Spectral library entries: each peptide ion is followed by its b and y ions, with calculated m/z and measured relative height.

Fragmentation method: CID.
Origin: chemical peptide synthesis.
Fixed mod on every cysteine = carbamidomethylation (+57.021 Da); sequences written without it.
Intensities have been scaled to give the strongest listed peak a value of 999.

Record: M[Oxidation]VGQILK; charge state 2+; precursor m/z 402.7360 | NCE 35
147.113  115 <y1>
247.111  192 <b2>
260.197  115 <y2>
373.281  38 <y3>
432.191  19 <b4>
501.340  38 <y4>
545.275  58 <b5>
558.361  999 <y5>
657.429  77 <y6>
658.359  135 <b6>

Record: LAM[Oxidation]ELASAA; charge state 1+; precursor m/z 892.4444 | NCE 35
461.206  30 <b4>
561.288  10 <y6>
574.291  60 <b5>
645.328  200 <b6>
708.323  20 <y7>
732.360  210 <b7>
803.397  999 <b8>

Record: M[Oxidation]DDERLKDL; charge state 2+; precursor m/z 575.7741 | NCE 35
244.658  20 <y4++>
247.129  70 <y2>
263.070  60 <b2>
332.124  40 <b5++>
375.224  60 <y3>
378.097  90 <b3>
387.229  70 <y6++>
444.743  130 <y7++>
452.713  290 <b7++>
488.308  40 <y4>
502.256  30 <y8++>
507.139  30 <b4>
510.227  999 <b8++>
644.409  60 <y5>
663.240  50 <b5>
773.452  130 <y6>
776.324  140 <b6>
888.479  120 <y7>
904.419  120 <b7>
1003.505  30 <y8>
1019.446  20 <b8>

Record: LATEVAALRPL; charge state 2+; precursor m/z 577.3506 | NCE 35
185.128  70 <b2>
229.155  440 <y2>
286.176  10 <b3>
385.256  190 <y3>
463.277  360 <b9++>
485.290  60 <y9++>
498.340  410 <y4>
511.803  869 <b10++>
514.287  90 <b5>
520.809  230 <y10++>
569.377  110 <y5>
640.414  150 <y6>
656.361  50 <b7>
739.482  30 <y7>
769.445  160 <b8>
868.525  20 <y8>
925.547  999 <b9>
969.573  30 <y9>
1022.599  120 <b10>
1040.610  10 <y10>

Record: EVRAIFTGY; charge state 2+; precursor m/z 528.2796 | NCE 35
182.081  769 <y1>
229.118  30 <b2>
239.103  839 <y2>
340.150  789 <y3>
385.219  80 <b3>
409.232  60 <b7++>
414.224  20 <y7++>
437.743  390 <b8++>
456.257  70 <b4>
487.219  999 <y4>
569.341  859 <b5>
600.303  50 <y5>
671.340  80 <y6>
716.409  749 <b6>
817.457  869 <b7>
827.441  140 <y7>
874.478  789 <b8>

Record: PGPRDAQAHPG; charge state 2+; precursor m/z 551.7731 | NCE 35
173.092  140 <y2>
255.127  10 <y5++>
310.151  30 <y3>
361.683  10 <b7++>
397.201  60 <b8++>
408.235  40 <b4>
465.731  999 <b9++>
474.736  50 <y9++>
503.247  40 <y10++>
509.247  20 <y5>
514.257  90 <b10++>
523.262  240 <b5>
580.284  120 <y6>
722.358  40 <b7>
793.395  410 <b8>
930.454  440 <b9>
948.465  20 <y9>

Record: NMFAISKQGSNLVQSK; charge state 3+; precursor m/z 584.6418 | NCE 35
234.145  10 <y2>
246.091  120 <b2>
344.703  20 <y6++>
362.203  40 <y3>
393.159  190 <b3>
396.707  10 <b7++>
461.272  140 <y4>
464.196  100 <b4>
480.759  50 <y9++>
489.247  20 <b9++>
532.763  20 <b10++>
544.807  110 <y10++>
574.356  40 <y5>
577.280  20 <b5>
644.865  370 <y12++>
646.327  140 <b12++>
664.312  30 <b6>
680.383  470 <y13++>
688.399  40 <y6>
695.861  40 <b13++>
753.917  999 <y14++>
759.890  40 <b14++>
775.431  20 <y7>
792.407  20 <b7>
803.406  10 <b15++>
819.438  20 <y15++>
832.452  60 <y8>
960.511  30 <y9>

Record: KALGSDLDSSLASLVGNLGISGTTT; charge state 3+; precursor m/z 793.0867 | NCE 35
343.198  30 <b7++>
370.245  10 <b4>
379.182  20 <y4>
466.214  110 <y5>
487.743  10 <b10++>
544.285  30 <b11++>
579.298  70 <y6>
623.320  90 <b13++>
636.320  130 <y7>
679.862  330 <b14++>
685.388  50 <b7>
729.396  999 <b15++>
749.404  250 <y8>
757.907  240 <b16++>
800.415  20 <b8>
814.928  40 <b17++>
863.447  110 <y9>
871.470  639 <b18++>
887.447  20 <b9>
899.981  230 <b19++>
920.468  270 <y10>
956.523  739 <b20++>
974.479  30 <b10>
1000.039  450 <b21++>
1019.537  170 <y11>
1028.550  150 <b22++>
1079.073  360 <b23++>
1087.563  20 <b11>
1129.597  220 <b24++>
1132.621  30 <y12>
1158.600  20 <b12>
1219.653  30 <y13>
1245.632  10 <b13>
1290.690  10 <y14>
1358.716  20 <b14>